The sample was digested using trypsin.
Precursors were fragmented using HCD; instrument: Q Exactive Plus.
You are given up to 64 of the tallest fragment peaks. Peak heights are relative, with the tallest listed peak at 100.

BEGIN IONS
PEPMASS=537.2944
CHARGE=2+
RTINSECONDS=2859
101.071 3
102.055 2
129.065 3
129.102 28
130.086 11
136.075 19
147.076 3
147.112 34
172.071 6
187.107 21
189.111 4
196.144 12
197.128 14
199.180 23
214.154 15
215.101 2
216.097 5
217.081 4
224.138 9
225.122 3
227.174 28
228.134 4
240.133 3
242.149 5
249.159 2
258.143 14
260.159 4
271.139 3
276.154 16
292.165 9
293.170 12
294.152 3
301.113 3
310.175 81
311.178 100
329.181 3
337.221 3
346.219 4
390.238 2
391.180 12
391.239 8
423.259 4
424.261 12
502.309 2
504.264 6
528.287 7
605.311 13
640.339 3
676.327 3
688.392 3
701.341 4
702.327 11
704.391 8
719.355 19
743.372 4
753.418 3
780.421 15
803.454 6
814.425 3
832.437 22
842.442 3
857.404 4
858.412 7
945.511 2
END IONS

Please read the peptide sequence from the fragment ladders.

Precursor: m/z 537.2944; charge: 2+; neutral mass: 1072.574 Da.

y ions, from the C-terminus, starting at water plus a proton (19.018):
y1 147.112: +128.094 = K
y2 276.154: +129.042 = E
y3 391.180: +115.026 = D
y4 504.264: +113.084 = L/I
y5 605.311: +101.047 = T
y6 719.355: +114.044 = N
y7 832.437: +113.082 = L/I
Taking the last y ion from MH+ leaves 241.14 = a gap (could be L/I + Q, in either order)

These singly charged ions give only part of the sequence: [gap 241.14]LNTLDEK. L is written for L/I.

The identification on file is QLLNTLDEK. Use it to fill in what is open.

- QL: calculated 241.143, observed 241.14
Calculated mass 1072.576 Da; observed 1072.574 Da.

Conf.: 0.99
Explained peaks: 101.071 [a1], 102.055 [imm E], 129.102 [y1-H2O], 130.086 [y1-NH3], 147.112 [y1], 214.154 [a2], 224.138 [b2-H2O], 225.122 [b2-NH3], 242.149 [b2], 258.143 [y2-H2O], 276.154 [y2], 294.152 [y5-H2O++], 329.181 [int(LNT)], 337.221 [b3-H2O], 391.180 [y3], 504.264 [y4], 528.287 [parent-H2O++], 605.311 [y5], 701.341 [y6-H2O], 702.327 [y6-NH3], 719.355 [y6], 780.421 [b7-H2O], 814.425 [y7-H2O], 832.437 [y7]